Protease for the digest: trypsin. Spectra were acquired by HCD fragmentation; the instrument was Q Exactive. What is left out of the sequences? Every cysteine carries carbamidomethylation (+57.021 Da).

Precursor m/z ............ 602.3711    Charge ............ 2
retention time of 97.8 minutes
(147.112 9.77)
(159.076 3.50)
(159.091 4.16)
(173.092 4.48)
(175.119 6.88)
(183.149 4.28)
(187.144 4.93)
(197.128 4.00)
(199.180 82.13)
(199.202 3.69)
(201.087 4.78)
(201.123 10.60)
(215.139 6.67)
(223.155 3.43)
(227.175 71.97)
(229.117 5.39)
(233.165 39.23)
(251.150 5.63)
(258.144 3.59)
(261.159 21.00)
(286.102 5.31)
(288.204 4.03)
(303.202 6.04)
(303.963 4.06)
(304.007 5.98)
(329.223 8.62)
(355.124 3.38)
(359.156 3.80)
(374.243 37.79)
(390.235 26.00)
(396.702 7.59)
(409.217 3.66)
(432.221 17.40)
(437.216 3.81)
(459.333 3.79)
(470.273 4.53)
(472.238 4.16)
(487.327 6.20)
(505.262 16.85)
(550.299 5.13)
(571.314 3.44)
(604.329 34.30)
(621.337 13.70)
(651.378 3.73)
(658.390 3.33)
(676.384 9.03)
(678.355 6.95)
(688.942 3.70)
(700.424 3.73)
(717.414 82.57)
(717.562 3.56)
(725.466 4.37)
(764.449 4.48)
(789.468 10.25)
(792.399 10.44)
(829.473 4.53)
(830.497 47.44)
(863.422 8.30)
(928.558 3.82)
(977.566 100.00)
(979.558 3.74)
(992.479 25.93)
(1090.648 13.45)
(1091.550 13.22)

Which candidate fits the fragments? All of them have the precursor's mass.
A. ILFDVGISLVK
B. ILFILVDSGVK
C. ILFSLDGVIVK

B: ILFILVDSGVK. The counts of b and y ions that match are 6 for A, 12 for B and 6 for C.

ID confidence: secure, 99%
Marked peaks: 147.11 = y1; 303.20 = y3; 390.24 = y4; 505.26 = y5; 604.33 = y6; 717.41 = y7; 830.50 = y8; 977.57 = y9; 1090.65 = y10; 227.18 = b2; 374.24 = b3; 487.33 = b4; 199.18 = a2; 459.33 = a4; 233.17 = int. LF-CO; 261.16 = int. LF; 359.16 = int. VDSG